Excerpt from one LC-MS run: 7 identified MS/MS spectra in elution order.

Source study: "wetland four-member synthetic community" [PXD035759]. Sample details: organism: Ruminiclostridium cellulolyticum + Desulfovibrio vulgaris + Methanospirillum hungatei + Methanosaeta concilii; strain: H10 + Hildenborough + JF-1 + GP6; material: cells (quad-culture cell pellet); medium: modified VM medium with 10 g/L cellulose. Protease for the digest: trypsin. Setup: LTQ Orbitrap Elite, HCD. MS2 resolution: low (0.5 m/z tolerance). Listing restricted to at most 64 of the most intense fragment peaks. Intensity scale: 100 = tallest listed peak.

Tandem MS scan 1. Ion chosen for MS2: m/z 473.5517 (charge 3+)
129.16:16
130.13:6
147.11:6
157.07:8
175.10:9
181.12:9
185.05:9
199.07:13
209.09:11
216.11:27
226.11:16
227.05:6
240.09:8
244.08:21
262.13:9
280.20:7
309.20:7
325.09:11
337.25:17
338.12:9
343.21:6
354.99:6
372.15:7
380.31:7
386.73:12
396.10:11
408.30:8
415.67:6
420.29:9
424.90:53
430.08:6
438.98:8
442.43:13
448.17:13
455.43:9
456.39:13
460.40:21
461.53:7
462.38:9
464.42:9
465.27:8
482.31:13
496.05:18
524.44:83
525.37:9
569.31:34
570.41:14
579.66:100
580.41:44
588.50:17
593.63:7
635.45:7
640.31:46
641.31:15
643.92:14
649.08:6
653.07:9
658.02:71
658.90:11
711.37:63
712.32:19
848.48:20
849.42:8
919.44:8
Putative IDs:
1. NEQGAAHAASGYSR	99%
Interpreted peaks:
* 175.10 = y1
* 216.11 = a2
* 226.11 = b2-H2O
* 244.08 = b2
* 262.13 = y2
* 372.15 = b3
* 424.90 = y8++
* 460.40 = y9++ or b10-H2O++
* 482.31 = y4
* 496.05 = y10++
* 524.44 = y11++
* 569.31 = y5
* 570.41 = y5 isotope
* 579.66 = b12++
* 588.50 = y12++
* 640.31 = y6
* 641.31 = y6 isotope
* 653.07 = y13++
* 711.37 = y7
* 712.32 = y7 isotope
* 848.48 = y8
* 849.42 = y8 isotope
* 919.44 = y9

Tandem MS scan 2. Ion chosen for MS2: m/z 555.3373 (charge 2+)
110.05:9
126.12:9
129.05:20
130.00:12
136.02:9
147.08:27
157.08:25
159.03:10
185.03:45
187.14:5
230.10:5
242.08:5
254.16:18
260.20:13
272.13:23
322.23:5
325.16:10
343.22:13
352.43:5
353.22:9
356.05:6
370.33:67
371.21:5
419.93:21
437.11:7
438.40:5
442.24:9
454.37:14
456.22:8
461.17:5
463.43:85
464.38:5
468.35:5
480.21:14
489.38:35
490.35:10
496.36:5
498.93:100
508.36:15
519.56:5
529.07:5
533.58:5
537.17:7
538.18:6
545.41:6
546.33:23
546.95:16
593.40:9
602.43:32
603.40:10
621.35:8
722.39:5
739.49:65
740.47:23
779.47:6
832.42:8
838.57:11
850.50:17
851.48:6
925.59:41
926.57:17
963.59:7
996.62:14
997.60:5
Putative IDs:
1. IASVHLTQIK	99%
Interpreted peaks:
* 110.05 = imm(H)
* 129.05 = y1-H2O
* 147.08 = y1
* 157.08 = a2
* 185.03 = b2
* 254.16 = b3-H2O
* 260.20 = y2
* 272.13 = b3
* 343.22 = a4
* 353.22 = b4-H2O
* 370.33 = y6++ or y3-H2O
* 419.93 = y7++
* 463.43 = y8++
* 489.38 = y4
* 498.93 = y9++
* 508.36 = b5
* 546.33 = precursor-H2O++
* 593.40 = a6
* 602.43 = y5
* 621.35 = b6
* 739.49 = y6
* 740.47 = y6 isotope
* 832.42 = b8-H2O
* 838.57 = y7
* 850.50 = b8
* 851.48 = b8 isotope
* 925.59 = y8
* 926.57 = y8 isotope
* 963.59 = b9
* 996.62 = y9
* 997.60 = y9 isotope

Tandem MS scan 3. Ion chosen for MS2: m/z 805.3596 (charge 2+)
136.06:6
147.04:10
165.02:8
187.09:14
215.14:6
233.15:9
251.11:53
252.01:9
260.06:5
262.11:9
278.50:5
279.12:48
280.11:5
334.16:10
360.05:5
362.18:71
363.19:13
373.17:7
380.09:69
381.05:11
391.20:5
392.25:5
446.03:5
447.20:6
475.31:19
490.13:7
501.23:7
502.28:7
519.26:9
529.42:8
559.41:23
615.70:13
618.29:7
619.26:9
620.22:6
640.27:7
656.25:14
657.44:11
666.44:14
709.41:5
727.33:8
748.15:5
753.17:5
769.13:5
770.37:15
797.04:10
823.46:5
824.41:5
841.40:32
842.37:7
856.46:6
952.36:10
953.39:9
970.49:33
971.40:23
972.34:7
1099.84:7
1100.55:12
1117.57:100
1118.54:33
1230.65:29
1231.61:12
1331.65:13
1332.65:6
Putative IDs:
1. DYTIFEANHQEDK	99%
Interpreted peaks:
* 136.06 = imm(Y)
* 147.04 = y1
* 251.11 = a2
* 262.11 = y2
* 279.12 = b2
* 362.18 = b3-H2O
* 363.19 = b3-H2O isotope
* 373.17 = y3-H2O
* 380.09 = b3
* 381.05 = b3 isotope
* 391.20 = y3
* 475.31 = b4-H2O
* 501.23 = y4-H2O
* 502.28 = y4-NH3
* 519.26 = y4
* 559.41 = y9++
* 615.70 = y10++
* 640.27 = b5
* 656.25 = y5
* 666.44 = y11++
* 770.37 = y6
* 824.41 = y7-NH3
* 841.40 = y7
* 842.37 = y7 isotope
* 952.36 = y8-H2O
* 970.49 = y8
* 971.40 = y8 isotope
* 1100.55 = y9-NH3
* 1117.57 = y9
* 1118.54 = y9 isotope
* 1230.65 = y10
* 1231.61 = y10 isotope
* 1331.65 = y11
* 1332.65 = y11 isotope

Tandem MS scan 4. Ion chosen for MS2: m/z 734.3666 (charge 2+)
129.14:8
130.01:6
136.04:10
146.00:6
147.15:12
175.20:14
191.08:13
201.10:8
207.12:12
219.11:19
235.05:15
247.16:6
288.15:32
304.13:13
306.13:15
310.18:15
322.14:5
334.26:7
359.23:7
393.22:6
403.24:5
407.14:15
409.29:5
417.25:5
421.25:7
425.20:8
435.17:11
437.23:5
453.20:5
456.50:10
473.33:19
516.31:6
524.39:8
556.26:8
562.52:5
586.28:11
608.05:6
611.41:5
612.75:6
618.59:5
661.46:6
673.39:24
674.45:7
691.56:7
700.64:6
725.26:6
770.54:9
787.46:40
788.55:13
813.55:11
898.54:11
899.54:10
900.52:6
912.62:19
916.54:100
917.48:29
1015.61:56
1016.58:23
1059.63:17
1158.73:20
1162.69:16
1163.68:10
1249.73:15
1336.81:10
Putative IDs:
1. MSSFVENSINAIR	99%
Interpreted peaks:
* 175.20 = y1
* 191.08 = a2
* 201.10 = b2-H2O
* 219.11 = b2
* 288.15 = y2 or b3-H2O
* 306.13 = b3
* 359.23 = y3
* 425.20 = a4
* 435.17 = b4-H2O
* 453.20 = b4
* 473.33 = y4
* 524.39 = a5
* 586.28 = y5
* 673.39 = y6
* 674.45 = y6 isotope
* 770.54 = y7-NH3
* 787.46 = y7
* 788.55 = y7 isotope
* 898.54 = y8-H2O
* 916.54 = y8
* 917.48 = y8 isotope
* 1015.61 = y9
* 1016.58 = y9 isotope
* 1162.69 = y10
* 1163.68 = y10 isotope
* 1249.73 = y11
* 1336.81 = y12

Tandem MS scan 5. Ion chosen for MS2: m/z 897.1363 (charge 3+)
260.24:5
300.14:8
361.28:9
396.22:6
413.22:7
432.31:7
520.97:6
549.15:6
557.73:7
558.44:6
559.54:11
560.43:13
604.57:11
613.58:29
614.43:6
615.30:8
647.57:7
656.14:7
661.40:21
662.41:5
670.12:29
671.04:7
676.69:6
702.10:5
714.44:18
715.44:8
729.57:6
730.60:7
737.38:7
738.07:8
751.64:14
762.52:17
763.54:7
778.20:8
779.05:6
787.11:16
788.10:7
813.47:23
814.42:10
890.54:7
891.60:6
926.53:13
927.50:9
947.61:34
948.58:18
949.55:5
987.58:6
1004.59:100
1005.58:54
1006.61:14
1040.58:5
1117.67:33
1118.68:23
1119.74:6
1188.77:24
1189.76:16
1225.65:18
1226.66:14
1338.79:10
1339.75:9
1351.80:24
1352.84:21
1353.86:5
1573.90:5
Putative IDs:
1. YNHEAVVLNGQIYAIGGQTTGAATLK	99%
Interpreted peaks:
* 260.24 = y2
* 361.28 = y3
* 432.31 = y4
* 520.97 = b9++
* 559.54 = y12++
* 560.43 = y6
* 613.58 = b11++
* 615.30 = b5
* 661.40 = y7
* 662.41 = y7 isotope
* 670.12 = b12++
* 676.69 = y14++
* 714.44 = b6
* 715.44 = b6 isotope
* 751.64 = b13++
* 762.52 = y8
* 763.54 = y8 isotope
* 778.20 = b14-H2O++
* 787.11 = b14++
* 813.47 = b7
* 814.42 = b7 isotope
* 890.54 = y9
* 926.53 = b8
* 927.50 = b8 isotope
* 947.61 = y10
* 948.58 = y10 isotope
* 987.58 = y11-NH3
* 1004.59 = y11
* 1005.58 = y11 isotope
* 1040.58 = b9
* 1117.67 = y12
* 1118.68 = y12 isotope
* 1188.77 = y13
* 1189.76 = y13 isotope
* 1225.65 = b11
* 1226.66 = b11 isotope
* 1338.79 = b12
* 1339.75 = b12 isotope
* 1351.80 = y14
* 1352.84 = y14 isotope

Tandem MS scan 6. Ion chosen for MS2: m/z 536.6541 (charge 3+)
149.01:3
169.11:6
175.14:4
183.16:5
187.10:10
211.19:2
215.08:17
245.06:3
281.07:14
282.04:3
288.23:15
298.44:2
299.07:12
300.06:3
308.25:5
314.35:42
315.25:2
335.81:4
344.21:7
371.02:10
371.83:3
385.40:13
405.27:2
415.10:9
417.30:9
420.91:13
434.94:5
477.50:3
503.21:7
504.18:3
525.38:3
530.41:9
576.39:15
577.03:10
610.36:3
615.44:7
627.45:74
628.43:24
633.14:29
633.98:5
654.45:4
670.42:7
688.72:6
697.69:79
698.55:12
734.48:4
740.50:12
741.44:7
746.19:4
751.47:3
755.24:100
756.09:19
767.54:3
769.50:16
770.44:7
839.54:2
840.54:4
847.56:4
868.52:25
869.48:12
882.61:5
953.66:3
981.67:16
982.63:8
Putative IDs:
1. VDELGRVVLPIELR	99%
Interpreted peaks:
* 175.14 = y1
* 187.10 = a2
* 215.08 = b2
* 288.23 = y2
* 314.35 = y5++
* 335.81 = b6++
* 344.21 = b3
* 371.02 = y6++
* 385.40 = b7++
* 417.30 = y3
* 434.94 = b8++
* 530.41 = y4
* 576.39 = y10++
* 610.36 = y5-NH3
* 627.45 = y5
* 628.43 = y5 isotope
* 633.14 = y11++
* 670.42 = b6
* 697.69 = y12++
* 740.50 = y6
* 741.44 = y6 isotope
* 751.47 = b7-H2O
* 755.24 = y13++
* 769.50 = b7
* 770.44 = b7 isotope
* 839.54 = y7
* 868.52 = b8
* 869.48 = b8 isotope
* 981.67 = b9
* 982.63 = b9 isotope

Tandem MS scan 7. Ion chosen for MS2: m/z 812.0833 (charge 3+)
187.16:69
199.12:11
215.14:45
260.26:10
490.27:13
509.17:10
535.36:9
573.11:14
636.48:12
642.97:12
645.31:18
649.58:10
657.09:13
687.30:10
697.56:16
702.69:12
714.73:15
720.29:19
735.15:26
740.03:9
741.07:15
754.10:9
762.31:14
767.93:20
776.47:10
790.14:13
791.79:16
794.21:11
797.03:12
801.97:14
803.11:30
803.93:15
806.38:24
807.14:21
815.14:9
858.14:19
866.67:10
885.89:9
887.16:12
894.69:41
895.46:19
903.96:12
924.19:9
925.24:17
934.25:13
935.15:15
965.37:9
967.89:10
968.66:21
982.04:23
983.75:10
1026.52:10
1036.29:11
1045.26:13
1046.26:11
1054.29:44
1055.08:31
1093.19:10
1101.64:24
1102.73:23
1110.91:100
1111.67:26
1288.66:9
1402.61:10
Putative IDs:
1. TILGDFGQSLNPNHLHSLDDLK	90%
Interpreted peaks:
* 187.16 = a2
* 215.14 = b2
* 260.26 = y2
* 490.27 = y4
* 645.31 = y11++
* 801.97 = y14++
* 806.38 = precursor-H2O+++
* 894.69 = y16++
* 967.89 = y17++
* 1054.29 = y19++
* 1110.91 = y20++
* 1288.66 = y11
* 1402.61 = y12